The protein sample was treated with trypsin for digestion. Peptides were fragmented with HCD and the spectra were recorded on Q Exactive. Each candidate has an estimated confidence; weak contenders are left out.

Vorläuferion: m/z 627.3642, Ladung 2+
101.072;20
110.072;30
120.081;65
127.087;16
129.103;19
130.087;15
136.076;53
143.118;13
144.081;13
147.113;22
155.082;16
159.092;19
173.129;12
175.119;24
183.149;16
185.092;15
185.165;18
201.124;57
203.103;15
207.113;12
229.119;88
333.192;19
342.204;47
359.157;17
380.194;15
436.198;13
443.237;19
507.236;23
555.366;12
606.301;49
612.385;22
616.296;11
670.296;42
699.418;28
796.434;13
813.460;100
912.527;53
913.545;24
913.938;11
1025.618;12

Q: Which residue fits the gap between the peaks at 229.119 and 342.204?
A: The gap is 113.085, which matches leucine or isoleucine (L/I), residue mass 113.084.

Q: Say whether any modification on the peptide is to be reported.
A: Negative.

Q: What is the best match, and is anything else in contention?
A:
#1 DLLVNSGPLAVR: 0.99

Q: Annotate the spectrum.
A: 175.119 is y1; 555.366 is y5; 612.385 is y6; 699.418 is y7; 813.460 is y8; 912.527 is y9; 1025.618 is y10; 229.119 is b2; 342.204 is b3; 201.124 is a2
Likely co-fragmented peptide: GPPQPTISFDGIYANM(+15.99)R/3 at m/z 627.31, with 155.082 is b2; 380.194 is b4; 436.198 is y3; 507.236 is y4; 670.296 is y5